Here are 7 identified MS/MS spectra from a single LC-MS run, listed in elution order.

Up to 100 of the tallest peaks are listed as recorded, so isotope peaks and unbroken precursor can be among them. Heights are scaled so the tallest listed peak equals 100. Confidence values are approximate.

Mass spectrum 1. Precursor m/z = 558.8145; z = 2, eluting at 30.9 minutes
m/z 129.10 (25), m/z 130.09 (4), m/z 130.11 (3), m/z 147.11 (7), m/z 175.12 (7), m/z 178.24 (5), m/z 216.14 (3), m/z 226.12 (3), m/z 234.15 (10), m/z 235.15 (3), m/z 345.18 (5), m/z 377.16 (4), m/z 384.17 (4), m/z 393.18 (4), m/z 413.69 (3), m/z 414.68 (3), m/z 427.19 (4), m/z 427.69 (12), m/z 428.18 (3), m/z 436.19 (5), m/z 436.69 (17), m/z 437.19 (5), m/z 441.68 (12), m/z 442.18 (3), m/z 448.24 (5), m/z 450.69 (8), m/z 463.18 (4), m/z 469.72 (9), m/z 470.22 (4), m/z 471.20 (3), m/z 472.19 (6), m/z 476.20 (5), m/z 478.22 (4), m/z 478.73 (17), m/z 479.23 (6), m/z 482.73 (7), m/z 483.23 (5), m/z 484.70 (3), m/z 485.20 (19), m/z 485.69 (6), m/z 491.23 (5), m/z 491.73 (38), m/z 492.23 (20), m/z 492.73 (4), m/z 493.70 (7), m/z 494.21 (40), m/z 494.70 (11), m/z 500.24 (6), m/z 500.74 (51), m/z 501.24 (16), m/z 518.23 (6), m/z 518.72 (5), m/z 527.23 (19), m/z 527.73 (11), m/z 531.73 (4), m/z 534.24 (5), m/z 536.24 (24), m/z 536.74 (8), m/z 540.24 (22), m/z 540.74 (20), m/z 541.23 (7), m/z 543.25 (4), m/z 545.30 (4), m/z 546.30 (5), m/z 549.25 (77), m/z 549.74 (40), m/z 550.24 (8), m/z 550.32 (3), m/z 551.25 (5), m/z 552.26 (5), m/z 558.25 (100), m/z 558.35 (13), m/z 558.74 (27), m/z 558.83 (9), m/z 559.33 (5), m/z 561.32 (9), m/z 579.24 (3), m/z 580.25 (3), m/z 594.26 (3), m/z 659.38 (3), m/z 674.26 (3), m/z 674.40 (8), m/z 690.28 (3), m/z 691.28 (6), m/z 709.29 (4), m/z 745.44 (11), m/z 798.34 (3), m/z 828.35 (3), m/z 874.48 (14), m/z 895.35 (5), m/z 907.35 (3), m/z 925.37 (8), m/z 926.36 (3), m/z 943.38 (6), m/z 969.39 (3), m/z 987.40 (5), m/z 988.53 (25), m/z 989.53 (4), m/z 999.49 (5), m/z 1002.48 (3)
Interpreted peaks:
  175.12 y1 +R
  448.24 y4 +AMA
  561.32 y5 +L
  674.40 y6 +L
  745.44 y7 +A
  874.48 y8 +E
  988.53 y9 +N
  226.12 b2-NH3
  989.53 y9 iso1
Matches:
- KNEALLAMAR (confidence 90%)
PTMs: none | Calculated monoisotopic mass: 1115.6121 Da | Residues the ladder does not order: A7-A9

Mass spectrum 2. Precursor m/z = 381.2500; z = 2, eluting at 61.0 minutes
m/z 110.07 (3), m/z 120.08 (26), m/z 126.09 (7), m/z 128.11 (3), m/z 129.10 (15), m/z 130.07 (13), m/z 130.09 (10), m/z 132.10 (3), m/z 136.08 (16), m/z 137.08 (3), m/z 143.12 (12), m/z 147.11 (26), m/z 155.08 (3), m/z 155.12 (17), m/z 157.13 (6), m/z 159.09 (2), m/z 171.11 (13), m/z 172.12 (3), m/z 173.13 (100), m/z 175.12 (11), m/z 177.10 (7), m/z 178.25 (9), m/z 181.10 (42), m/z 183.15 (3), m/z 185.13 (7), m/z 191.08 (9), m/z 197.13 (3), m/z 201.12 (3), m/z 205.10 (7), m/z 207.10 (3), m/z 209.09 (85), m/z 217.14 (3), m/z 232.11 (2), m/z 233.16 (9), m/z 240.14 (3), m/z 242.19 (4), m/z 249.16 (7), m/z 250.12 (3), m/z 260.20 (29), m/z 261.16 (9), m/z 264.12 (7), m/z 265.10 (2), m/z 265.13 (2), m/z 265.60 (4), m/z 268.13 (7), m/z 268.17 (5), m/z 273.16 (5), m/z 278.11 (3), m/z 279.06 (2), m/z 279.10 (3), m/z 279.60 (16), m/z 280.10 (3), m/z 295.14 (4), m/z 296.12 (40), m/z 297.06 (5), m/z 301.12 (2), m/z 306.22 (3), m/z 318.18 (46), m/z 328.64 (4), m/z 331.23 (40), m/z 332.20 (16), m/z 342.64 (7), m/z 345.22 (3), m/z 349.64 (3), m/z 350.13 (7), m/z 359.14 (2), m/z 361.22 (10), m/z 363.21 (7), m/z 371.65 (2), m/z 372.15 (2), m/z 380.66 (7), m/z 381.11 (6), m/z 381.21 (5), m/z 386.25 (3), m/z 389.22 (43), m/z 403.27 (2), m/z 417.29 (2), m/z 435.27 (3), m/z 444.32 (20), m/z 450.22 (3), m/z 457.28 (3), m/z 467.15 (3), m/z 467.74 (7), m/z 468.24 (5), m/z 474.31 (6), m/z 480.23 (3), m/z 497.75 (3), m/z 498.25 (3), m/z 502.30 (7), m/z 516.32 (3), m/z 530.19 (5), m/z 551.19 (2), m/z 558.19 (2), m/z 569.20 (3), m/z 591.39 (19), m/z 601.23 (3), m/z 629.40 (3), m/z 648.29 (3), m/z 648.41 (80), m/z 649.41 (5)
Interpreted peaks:
  147.11 y1 +K
  260.20 y2 +L
  331.23 y3 +A
  444.32 y4 +I
  591.39 y5 +F
  648.41 y6 +G
  171.11 b2 +LG
  318.18 b3 +F
  502.30 b5 +IA
  129.10 y1-H2O
  130.09 y1-NH3
  242.19 y2-H2O
  143.12 a2
  474.31 a5
  332.20 int FIA
  389.22 int GFIA
  120.08 immonium F
  172.12 b2 iso1
  649.41 y6 iso1
Matches:
- LGFIALK (confidence 99%)
PTMs: none | Calculated monoisotopic mass: 760.4847 Da | Residues the ladder does not order: none

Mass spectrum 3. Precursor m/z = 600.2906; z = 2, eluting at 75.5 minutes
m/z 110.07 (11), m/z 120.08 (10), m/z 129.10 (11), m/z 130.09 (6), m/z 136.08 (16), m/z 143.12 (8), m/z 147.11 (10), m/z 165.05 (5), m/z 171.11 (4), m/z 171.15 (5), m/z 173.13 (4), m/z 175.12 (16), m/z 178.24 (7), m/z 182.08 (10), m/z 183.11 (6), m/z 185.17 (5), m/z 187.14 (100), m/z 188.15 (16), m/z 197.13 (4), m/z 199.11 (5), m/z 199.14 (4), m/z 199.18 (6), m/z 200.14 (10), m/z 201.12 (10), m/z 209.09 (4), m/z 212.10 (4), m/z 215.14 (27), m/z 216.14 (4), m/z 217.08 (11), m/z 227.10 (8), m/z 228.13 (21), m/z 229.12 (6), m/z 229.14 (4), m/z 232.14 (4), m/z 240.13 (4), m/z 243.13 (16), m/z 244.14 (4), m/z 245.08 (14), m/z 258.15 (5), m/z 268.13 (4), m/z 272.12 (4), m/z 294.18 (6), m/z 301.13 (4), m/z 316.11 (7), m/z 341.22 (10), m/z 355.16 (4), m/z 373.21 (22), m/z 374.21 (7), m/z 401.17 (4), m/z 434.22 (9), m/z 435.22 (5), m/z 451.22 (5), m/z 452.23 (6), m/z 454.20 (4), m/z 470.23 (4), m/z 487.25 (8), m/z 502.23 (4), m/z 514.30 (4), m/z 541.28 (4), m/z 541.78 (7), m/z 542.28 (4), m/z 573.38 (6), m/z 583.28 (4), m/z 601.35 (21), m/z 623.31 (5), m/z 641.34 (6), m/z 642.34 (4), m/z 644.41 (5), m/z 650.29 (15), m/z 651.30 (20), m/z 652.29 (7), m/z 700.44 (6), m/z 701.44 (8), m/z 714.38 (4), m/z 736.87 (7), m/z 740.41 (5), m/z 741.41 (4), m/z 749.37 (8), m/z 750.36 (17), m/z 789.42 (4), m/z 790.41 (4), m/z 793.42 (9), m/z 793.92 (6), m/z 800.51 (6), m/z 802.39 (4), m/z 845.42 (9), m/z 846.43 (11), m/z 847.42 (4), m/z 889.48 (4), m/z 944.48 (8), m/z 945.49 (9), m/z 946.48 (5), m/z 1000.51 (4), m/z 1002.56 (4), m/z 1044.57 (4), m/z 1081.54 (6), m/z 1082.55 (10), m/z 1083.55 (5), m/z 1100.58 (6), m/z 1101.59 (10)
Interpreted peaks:
  175.12 y1 +R
  232.14 y2 +G
  434.22 y4 +MA
  650.29 y6 +TD
  749.37 y7 +V
  209.09 b2 +(-17.03)-QP
  451.22 b4 +LE
  294.18 a3
  435.22 y4 iso1
Matches:
- (-17.03)-QPLEVTDMAGR (confidence 90%)
PTMs: cyclisation to pyroglutamate on the N-terminus | Calculated monoisotopic mass: 1198.5652 Da | Residues the ladder does not order: Q1-P2, L3-E4, T6-D7, M8-A9
Probable co-eluting peptide: TLLNIYHVMQVNPEK/3 at m/z 600.32, with y1 147.11, b2 215.14, y3 373.21, y4 487.25, y6 714.38, y7 845.42

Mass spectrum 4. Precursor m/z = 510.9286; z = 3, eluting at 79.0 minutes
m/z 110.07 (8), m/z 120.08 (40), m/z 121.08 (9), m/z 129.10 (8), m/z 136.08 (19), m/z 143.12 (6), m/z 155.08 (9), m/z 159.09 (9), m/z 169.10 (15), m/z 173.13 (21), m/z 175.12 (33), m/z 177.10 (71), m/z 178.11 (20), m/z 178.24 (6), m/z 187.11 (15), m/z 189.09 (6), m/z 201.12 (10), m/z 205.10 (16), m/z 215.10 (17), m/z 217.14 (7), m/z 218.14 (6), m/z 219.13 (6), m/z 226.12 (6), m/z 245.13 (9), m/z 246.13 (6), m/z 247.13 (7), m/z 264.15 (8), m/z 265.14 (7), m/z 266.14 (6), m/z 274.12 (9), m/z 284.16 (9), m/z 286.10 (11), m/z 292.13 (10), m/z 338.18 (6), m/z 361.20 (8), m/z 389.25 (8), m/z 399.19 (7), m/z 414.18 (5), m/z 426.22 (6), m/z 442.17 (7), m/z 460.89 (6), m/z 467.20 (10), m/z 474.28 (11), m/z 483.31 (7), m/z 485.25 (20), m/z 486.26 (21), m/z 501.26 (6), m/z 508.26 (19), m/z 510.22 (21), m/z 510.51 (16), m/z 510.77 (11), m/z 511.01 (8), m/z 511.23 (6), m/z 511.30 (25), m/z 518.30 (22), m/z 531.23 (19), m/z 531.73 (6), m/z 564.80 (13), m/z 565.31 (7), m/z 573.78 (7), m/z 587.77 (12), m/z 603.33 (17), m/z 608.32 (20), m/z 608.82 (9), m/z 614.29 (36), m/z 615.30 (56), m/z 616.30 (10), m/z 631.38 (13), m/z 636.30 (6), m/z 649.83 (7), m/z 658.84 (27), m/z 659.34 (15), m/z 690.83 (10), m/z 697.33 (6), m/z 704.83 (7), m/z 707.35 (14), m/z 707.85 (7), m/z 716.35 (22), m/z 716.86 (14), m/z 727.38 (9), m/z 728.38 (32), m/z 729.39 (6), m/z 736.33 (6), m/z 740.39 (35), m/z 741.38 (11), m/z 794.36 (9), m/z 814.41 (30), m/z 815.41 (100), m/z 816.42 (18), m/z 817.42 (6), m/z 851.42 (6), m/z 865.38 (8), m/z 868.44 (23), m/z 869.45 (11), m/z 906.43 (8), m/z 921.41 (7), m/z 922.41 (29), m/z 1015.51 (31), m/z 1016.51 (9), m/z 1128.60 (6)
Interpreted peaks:
  175.12 y1 +R
  361.20 y2 +W
  474.28 y3 +L
  603.33 y4 +E
  740.39 y5 +H
  868.44 y6 +Q
  1015.51 y7 +F
  508.26 y7(2+)
  1128.60 y8 +L
  564.80 y8(2+)
  608.32 y9(2+) +S
  658.84 y10(2+) +T
  716.35 y11(2+) +D
  215.10 b2 +VD
  851.42 y6-NH3
  426.22 y6-NH3(2+)
  707.35 y11-H2O(2+)
  187.11 a2
  110.07 immonium H
  120.08 immonium F
  159.09 immonium W
  121.08 immonium F iso1
  608.82 y9(2+) iso1
  659.34 y10(2+) iso1
  707.85 y11-H2O(2+) iso1
  716.86 y11(2+) iso1
  741.38 y5 iso1
  869.45 y6 iso1
  1016.51 y7 iso1
Matches:
- VDTSLFQHELWR (confidence 99%)
PTMs: none | Calculated monoisotopic mass: 1529.7627 Da | Residues the ladder does not order: none
Probable co-eluting peptide: GFSLEFYR/2 at m/z 509.75, with b2 205.10, b3 292.13, y2 338.18, y3 485.25, y4 614.29, y5 727.38, y6 814.41

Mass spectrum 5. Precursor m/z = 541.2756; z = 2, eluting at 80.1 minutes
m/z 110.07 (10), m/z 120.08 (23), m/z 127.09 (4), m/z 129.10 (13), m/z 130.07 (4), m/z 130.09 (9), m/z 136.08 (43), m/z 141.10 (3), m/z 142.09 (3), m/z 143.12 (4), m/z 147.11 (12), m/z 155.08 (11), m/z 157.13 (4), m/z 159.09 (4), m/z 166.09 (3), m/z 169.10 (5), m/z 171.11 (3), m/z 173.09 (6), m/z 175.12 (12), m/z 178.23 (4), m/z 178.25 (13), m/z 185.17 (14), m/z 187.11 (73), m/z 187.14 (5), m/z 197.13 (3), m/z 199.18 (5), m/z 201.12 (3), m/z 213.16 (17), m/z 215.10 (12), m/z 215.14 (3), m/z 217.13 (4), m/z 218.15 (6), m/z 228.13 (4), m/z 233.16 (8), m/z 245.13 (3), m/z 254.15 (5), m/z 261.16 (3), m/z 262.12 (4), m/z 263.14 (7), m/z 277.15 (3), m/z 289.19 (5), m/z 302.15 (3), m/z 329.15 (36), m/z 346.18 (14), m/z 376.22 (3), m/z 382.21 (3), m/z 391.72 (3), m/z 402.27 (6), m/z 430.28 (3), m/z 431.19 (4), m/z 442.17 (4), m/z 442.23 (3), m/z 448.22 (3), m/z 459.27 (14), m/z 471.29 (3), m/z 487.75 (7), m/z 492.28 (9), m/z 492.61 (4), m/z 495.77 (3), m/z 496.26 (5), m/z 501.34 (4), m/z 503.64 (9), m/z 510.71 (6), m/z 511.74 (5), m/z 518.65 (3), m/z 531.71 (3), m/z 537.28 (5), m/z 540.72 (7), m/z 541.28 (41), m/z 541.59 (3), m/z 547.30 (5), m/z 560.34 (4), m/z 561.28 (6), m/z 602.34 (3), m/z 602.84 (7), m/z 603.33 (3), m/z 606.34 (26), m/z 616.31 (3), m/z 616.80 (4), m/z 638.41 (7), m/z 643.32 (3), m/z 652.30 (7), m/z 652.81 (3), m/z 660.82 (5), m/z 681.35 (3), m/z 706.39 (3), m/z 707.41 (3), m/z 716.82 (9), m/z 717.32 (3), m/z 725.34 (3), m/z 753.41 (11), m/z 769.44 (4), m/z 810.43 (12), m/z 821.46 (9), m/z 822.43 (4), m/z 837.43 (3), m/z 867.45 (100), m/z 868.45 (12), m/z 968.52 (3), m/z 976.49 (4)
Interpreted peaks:
  175.12 y1 +R
  346.18 y3 +GN
  459.27 y4 +L
  606.34 y5 +F
  753.41 y6 +F
  810.43 y7 +G
  867.45 y8 +G
  215.10 b2 +DV
  329.15 b4 +GG
  187.11 a2
  541.28 precursor(2+)
  143.12 int LG-CO
  171.11 int LG
  262.12 int GGF
  120.08 immonium F
  868.45 y8 iso1
Matches:
- DVGGFFLGNR (confidence 99%)
PTMs: none | Calculated monoisotopic mass: 1080.5352 Da | Residues the ladder does not order: D1-V2, G8-N9
Probable co-eluting peptide: LFNFAAGLTK/2 at m/z 541.31, with y1 147.11, b2 261.16, y6 560.34, y7 707.41, y8 821.46, y9 968.52

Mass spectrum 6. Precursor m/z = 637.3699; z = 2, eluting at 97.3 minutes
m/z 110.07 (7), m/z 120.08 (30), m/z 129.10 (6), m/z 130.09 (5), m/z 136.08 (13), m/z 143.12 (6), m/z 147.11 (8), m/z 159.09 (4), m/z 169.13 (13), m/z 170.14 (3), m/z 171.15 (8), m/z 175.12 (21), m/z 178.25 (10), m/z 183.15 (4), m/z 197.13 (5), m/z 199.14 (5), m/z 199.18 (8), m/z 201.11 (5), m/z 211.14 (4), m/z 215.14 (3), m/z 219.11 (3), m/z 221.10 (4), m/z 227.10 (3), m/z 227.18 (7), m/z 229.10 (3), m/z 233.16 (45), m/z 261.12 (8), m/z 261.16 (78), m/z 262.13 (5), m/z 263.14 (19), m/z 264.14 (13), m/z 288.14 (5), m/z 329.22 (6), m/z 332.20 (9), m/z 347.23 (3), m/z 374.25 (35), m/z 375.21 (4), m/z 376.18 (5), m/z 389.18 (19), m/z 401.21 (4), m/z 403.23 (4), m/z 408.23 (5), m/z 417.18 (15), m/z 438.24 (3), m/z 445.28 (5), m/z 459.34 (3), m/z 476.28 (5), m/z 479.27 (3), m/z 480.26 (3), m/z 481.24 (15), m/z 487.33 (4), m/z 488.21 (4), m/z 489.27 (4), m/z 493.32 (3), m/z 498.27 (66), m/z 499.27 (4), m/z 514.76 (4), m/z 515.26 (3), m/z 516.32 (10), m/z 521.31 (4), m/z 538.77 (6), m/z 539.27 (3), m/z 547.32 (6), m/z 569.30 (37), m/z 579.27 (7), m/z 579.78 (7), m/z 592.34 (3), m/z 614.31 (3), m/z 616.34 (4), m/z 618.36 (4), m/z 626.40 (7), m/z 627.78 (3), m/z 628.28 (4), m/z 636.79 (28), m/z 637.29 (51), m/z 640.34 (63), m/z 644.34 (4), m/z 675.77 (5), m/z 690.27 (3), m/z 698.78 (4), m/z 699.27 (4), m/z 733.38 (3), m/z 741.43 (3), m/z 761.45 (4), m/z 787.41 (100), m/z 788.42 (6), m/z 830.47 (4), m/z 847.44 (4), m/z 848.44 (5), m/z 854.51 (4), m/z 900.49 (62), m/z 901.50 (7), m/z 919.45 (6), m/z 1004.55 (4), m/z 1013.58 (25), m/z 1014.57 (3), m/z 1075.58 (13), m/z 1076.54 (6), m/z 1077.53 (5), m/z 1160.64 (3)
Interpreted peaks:
  175.12 y1 +R
  401.21 y3 +PE
  498.27 y4 +P
  569.30 y5 +A
  640.34 y6 +A
  787.41 y7 +F
  900.49 y8 +L
  1013.58 y9 +I
  1160.64 y10 +F
  261.16 b2 +LF
  374.25 b3 +I
  487.33 b4 +L
  480.26 y4-H2O
  481.24 y4-NH3
  233.16 a2
  459.34 a4
  199.18 int IL-CO
  219.11 int FA
  227.10 int PE
  227.18 int IL
  332.20 int LFA
  403.23 int LFAA
  445.28 int ILFA
  521.31 int FILF
  120.08 immonium F
  499.27 y4 iso1
  901.50 y8 iso1
Matches:
- LFILFAAPPER (confidence 99%)
PTMs: none | Calculated monoisotopic mass: 1272.7230 Da | Residues the ladder does not order: P9-E10

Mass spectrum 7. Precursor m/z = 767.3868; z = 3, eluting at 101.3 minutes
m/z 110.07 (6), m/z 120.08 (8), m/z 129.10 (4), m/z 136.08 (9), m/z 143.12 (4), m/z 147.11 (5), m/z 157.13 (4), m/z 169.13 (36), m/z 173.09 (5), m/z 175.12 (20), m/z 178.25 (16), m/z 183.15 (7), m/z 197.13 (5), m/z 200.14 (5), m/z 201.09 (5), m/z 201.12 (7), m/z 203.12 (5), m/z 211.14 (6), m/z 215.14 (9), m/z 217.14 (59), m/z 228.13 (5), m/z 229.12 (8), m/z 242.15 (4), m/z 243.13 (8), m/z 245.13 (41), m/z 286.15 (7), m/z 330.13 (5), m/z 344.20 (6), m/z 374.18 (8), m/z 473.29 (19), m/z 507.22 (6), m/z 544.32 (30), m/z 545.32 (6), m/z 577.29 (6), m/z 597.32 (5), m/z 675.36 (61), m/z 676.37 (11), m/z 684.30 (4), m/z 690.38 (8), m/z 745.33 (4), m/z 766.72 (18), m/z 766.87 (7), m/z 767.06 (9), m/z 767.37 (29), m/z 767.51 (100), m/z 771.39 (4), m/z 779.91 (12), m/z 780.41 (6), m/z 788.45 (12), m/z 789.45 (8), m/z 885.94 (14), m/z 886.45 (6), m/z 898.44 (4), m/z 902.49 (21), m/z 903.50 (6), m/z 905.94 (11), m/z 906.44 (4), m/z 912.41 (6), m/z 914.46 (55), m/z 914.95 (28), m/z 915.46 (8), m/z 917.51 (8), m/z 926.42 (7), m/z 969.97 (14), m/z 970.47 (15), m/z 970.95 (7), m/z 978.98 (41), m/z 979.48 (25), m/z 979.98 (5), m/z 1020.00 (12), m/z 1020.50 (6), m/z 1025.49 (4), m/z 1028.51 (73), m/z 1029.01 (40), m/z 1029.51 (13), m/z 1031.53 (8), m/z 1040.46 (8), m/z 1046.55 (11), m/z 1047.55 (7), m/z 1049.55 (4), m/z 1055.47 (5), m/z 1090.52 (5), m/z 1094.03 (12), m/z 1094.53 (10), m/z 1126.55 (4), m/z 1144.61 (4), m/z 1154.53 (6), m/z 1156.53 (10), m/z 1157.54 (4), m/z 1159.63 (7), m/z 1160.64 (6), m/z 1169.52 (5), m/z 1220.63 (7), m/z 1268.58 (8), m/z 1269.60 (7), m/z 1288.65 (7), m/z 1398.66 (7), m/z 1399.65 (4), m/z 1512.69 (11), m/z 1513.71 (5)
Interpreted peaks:
  175.12 y1 +R
  473.29 y4 +GLQ
  544.32 y5 +A
  675.36 y6 +M
  788.45 y7 +I
  902.49 y8 +N
  1031.53 y9 +E
  1144.61 y10 +L
  779.91 y13(2+) +REE
  885.94 y15(2+) +PD
  914.46 y16(2+) +G
  978.98 y17(2+) +E
  1028.51 y18(2+) +V
  1094.03 y19(2+) +M
  245.13 b2 +LM
  344.20 b3 +V
  898.44 b8
  1156.53 b10 +EE
  1398.66 b12 +LE
  1512.69 b13 +N
  286.15 y2-NH3
  771.39 y13-NH3(2+)
  905.94 y16-NH3(2+)
  969.97 y17-H2O(2+)
  1020.00 y18-NH3(2+)
  217.14 a2
  200.14 int NI-CO
  201.12 int VE-CO
  215.14 int EL-CO
  228.13 int NI
  229.12 int VE
  242.15 int LQ
  243.13 int EL
  676.37 y6 iso1
  780.41 y13(2+) iso1
  789.45 y7 iso1
  886.45 y15(2+) iso1
  903.50 y8 iso1
  906.44 y16-NH3(2+) iso1
  914.95 y16(2+) iso1
  915.46 y16(2+) iso2
  970.47 y17-H2O(2+) iso1
  979.48 y17(2+) iso1
  979.98 y17(2+) iso2
  1020.50 y18-NH3(2+) iso1
  1029.01 y18(2+) iso1
  1029.51 y18(2+) iso2
  1094.53 y19(2+) iso1
  1157.54 b10 iso1
  1513.71 b13 iso1
Matches:
- LMVEGPDREELENIMAGLQR (confidence 99%)
PTMs: none | Calculated monoisotopic mass: 2299.1301 Da | Organism: Moorella thermoacetica | Residues the ladder does not order: P6-D7, G17-Q19

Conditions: Organism: Moorella thermoacetica ATCC 39073. Proteomics of the Moorella thermoacetica-CdS photosynthetic biohybrid system, aiming to clarify electron transport, CO2 fixation and energy production. Conditions of this sample: strain: ATCC 39073. Protein digestion was performed with trypsin. Instrument: Orbitrap Fusion Lumos (fragmentation by HCD).